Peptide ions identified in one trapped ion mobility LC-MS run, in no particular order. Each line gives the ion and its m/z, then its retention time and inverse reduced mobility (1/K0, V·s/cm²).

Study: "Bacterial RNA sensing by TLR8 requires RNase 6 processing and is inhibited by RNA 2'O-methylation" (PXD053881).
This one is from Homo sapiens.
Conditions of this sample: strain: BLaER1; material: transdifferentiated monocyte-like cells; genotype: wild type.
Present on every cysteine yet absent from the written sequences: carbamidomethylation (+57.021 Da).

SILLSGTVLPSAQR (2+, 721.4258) RT 65.5 min; 1/K0 = 1.021
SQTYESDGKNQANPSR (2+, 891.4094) RT 6.6 min; 1/K0 = 1.074
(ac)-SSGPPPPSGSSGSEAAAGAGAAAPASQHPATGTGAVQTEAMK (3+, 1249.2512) RT 38.3 min; 1/K0 = 1.257
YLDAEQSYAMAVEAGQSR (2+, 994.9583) RT 64.5 min; 1/K0 = 1.153
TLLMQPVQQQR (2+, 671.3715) RT 36.6 min; 1/K0 = 0.964
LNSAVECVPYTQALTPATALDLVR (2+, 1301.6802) RT 86.5 min; 1/K0 = 1.357
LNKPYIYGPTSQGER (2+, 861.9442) RT 25.9 min; 1/K0 = 1.073
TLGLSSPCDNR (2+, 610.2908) RT 25.4 min; 1/K0 = 0.909
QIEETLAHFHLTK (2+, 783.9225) RT 50.0 min; 1/K0 = 1.079
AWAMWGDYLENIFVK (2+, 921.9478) RT 93.3 min; 1/K0 = 1.124
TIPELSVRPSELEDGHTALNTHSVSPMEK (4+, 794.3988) RT 61.4 min; 1/K0 = 0.976
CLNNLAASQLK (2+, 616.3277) RT 34.4 min; 1/K0 = 0.919
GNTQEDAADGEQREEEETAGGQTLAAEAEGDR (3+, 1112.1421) RT 41.1 min; 1/K0 = 1.084
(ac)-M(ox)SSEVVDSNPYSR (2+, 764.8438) RT 11.8 min; 1/K0 = 1.001
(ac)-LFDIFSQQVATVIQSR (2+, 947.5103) RT 95.3 min; 1/K0 = 1.161
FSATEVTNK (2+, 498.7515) RT 16.3 min; 1/K0 = 0.810
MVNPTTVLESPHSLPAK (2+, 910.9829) RT 57.0 min; 1/K0 = 1.177
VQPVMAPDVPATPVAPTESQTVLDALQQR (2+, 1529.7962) RT 84.1 min; 1/K0 = 1.454
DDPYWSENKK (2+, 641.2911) RT 14.5 min; 1/K0 = 0.923
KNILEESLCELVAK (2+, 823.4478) RT 79.0 min; 1/K0 = 1.095
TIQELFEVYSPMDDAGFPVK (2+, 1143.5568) RT 89.1 min; 1/K0 = 1.256
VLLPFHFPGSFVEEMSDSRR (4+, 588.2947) RT 83.8 min; 1/K0 = 0.887
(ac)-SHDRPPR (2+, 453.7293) RT 11.3 min; 1/K0 = 0.769
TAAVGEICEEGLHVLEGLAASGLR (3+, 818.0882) RT 91.1 min; 1/K0 = 0.963
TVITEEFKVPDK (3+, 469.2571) RT 46.4 min; 1/K0 = 0.814